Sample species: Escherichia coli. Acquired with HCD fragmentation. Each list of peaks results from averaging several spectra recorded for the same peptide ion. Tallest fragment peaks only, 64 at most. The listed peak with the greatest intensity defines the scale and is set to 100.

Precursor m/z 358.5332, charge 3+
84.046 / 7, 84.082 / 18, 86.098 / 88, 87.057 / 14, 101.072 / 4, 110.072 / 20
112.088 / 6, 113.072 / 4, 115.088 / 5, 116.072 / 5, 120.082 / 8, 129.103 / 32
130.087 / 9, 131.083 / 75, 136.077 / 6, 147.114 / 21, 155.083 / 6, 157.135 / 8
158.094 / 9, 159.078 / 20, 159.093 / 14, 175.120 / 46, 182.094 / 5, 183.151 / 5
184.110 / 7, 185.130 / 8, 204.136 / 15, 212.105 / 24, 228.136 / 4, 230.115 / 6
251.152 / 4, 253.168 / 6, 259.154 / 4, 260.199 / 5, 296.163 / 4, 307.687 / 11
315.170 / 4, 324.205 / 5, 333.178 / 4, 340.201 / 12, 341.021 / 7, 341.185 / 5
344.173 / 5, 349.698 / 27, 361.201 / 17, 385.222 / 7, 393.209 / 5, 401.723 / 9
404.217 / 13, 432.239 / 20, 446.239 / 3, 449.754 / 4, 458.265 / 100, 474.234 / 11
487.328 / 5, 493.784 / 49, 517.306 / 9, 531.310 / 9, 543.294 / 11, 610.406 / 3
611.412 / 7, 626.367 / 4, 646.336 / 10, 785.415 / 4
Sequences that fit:
1. SALRDVAWR [confident]
Formula: C47H76N16O13 | Calculated mass: 1072.5778 Da | Matched intensity: 58%
Identified fragments: 86.098 is imm L/I; 112.088 is imm R-NH3; 131.083 is a2; 157.135 is int(AL-CO); 158.094 is y1-NH3; 159.078 is b2; 159.093 is imm W; 175.120 is y1; 185.130 is int(AL); 344.173 is y2-NH3; 361.201 is y2; 385.222 is int(LRD); 393.209 is y6-NH3^2+; 401.723 is y6^2+; 432.239 is y3; 449.754 is y7-NH3^2+; 458.265 is y7^2+; 493.784 is y8^2+; 531.310 is y4; 543.294 is b5; 646.336 is y5; 785.415 is y6-NH3